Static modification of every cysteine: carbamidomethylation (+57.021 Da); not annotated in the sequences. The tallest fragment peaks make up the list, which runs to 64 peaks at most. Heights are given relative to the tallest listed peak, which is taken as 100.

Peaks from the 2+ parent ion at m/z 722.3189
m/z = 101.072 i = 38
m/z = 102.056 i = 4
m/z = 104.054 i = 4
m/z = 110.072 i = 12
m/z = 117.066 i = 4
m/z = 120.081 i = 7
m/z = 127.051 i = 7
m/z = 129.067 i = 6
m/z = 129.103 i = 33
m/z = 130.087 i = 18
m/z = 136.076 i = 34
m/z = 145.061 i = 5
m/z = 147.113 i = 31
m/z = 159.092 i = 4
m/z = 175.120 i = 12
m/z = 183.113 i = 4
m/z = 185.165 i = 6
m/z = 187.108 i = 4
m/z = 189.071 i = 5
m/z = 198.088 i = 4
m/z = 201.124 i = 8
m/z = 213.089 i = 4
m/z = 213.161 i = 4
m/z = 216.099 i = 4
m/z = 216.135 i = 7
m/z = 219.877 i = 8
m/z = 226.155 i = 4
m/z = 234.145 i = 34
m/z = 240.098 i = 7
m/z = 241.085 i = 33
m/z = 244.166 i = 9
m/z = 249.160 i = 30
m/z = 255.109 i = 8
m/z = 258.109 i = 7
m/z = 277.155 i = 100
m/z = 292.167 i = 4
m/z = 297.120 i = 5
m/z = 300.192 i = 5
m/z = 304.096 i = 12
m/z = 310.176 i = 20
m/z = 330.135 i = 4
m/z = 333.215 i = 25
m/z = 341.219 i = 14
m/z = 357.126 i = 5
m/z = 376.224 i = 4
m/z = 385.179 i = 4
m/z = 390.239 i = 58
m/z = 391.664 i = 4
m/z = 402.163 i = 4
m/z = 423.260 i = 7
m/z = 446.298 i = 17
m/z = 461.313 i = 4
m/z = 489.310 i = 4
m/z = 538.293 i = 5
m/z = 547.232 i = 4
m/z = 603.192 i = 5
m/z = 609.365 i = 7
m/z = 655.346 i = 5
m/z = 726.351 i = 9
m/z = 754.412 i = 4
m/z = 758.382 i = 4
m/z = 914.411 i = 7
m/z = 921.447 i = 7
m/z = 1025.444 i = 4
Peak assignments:
147.113 → y1
310.176 → y2
423.260 → y3
538.293 → y4
726.351 → y6
914.411 → y8
145.061 → b2
402.163 → b4
129.103 → y1-H2O
130.087 → y1-NH3
292.167 → y2-H2O
1025.444 → y9-NH3
127.051 → b2-H2O
255.109 → b3-H2O
117.066 → a2
304.096 → internal-GMD
101.072 → Imm-Q
102.056 → Imm-E
104.054 → Imm-M
136.076 → Imm-Y
Putative IDs:
  GSQEQGMGMDLYK	confident, 99%
PTMs: none
Molecular formula: C59H94N16O22S2
Mass error: +4.3 ppm
Explained intensity: 33%
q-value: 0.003
Protein: Fatty acid synthase subunit beta (FAS1, P07149)
Protein positions: 1670-1682
Order not shown by the fragments: G1-S2, Q3-E4, G6-M7, G8-M9

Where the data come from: Organism of origin: Saccharomyces cerevisiae. Recorded for this sample: strain: BY4741; material: anti-HA immunoprecipitate of cell lysate; genotype: rub1 deletion expressing HA-tagged P. falciparum NEDD8; treatment: anti-HA immunoprecipitation; medium: YPD; extract: in-gel tryptic digest. Digestion was done with trypsin. Instrument: Q Exactive HF; fragmentation: HCD.